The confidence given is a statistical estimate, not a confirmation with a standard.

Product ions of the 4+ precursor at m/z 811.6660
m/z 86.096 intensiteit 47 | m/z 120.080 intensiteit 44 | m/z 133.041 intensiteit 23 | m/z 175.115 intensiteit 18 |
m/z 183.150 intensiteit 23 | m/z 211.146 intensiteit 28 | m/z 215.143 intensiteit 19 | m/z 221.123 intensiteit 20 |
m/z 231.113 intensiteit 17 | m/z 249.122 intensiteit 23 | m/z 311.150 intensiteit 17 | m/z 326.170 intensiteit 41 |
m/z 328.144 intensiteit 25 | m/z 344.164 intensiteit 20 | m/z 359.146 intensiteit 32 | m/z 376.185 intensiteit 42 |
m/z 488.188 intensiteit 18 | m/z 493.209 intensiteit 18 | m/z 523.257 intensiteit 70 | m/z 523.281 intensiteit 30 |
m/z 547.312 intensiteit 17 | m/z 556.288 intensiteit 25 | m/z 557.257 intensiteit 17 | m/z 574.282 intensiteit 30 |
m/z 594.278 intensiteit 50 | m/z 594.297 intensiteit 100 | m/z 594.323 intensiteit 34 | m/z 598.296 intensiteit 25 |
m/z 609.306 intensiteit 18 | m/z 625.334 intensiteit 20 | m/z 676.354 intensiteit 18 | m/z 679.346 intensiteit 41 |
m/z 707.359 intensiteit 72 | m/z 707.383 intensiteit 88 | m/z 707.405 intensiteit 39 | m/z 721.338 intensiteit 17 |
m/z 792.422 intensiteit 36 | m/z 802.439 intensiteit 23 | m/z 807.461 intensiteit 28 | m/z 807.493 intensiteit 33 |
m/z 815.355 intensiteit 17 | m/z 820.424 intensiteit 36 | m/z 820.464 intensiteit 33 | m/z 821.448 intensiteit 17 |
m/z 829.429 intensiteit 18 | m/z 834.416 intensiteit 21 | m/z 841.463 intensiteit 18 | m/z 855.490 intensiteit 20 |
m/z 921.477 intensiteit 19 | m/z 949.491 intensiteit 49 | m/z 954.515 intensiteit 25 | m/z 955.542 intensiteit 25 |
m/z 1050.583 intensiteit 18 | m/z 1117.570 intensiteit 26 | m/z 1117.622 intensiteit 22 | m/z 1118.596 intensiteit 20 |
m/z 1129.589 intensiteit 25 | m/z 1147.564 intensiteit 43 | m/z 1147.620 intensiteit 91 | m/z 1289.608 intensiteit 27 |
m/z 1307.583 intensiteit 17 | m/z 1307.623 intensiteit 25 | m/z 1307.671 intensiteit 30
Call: GKYVVLFFYPLDFTFVC[+57.0215]PTEIIAFSNR (prob. 0.90)
Modifications: carbamidomethylation on C17; Elemental formula: C158H227N33O39S; Precursor error: -5.1 ppm; Protein: Peroxiredoxin-2 (PRDX2, P32119); Residues: 35-61; Neutral mass: 3242.635 Da
Peaks accounted for: 86.096 Imm-L/I; 120.080 Imm-F; 133.041 Imm-C(cam); 326.170 PLD internal; 376.185 LDF internal; 523.257 y4; 574.282 PLDFT internal; 594.297 y5; 707.383 y6; 807.461 b7; 820.464 y7; 1117.622 b9; 1129.589 y10-H2O; 1147.620 y10; 1289.608 y11-H2O; 1307.623 y11

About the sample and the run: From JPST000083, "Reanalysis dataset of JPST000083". The sample comes from Homo sapiens. Conditions of this sample: strain: 414C2 induced pluripotent stem cell line; material: cells. Protease used: trypsin. Acquired on TripleTOF 5600.